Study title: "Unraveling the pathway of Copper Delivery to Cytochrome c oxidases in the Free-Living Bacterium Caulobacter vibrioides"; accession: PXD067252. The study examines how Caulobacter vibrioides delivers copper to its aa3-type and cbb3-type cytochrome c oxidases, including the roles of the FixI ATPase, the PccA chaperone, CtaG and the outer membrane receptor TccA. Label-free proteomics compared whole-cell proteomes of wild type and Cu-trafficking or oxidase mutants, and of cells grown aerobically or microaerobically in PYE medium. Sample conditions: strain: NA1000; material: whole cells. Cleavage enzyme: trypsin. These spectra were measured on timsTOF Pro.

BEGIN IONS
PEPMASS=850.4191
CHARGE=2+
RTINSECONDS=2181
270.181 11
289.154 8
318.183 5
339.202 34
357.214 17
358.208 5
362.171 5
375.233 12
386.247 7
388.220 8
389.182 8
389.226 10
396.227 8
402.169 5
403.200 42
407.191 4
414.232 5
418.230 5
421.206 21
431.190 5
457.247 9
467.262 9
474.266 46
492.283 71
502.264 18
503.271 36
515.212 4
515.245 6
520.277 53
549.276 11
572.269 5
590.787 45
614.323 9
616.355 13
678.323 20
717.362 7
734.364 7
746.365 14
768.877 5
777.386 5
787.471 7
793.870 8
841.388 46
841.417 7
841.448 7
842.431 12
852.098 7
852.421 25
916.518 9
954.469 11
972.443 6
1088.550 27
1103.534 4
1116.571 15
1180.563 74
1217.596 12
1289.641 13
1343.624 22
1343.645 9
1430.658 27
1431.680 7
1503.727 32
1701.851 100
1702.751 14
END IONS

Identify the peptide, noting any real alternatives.
LGVSYPEIYEM(+15.99)QVR
Chance of being right: 99%
Lower-ranked matches: -

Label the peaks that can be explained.
y4: 549.276
y5: 678.323
y6: 841.388
y7: 954.469
y9: 1180.563
y9^2: 590.787
y10: 1343.624
y11: 1430.658
y13^2: 793.870
b3: 270.181
b4: 357.214
b5: 520.277
b7: 746.365
y5-CH4SO: 614.323
y6-CH4SO: 777.386
y9-CH4SO: 1116.571
b4-H2O: 339.202
b5-H2O: 502.264
b8-H2O: 841.448
a5: 492.283
precursor-H2O^2: 841.417
int GVSY: 407.191

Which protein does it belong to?
Pyruvate, phosphate dikinase (CCNA_01538, A0A0H3C7L8), residues 689 to 702.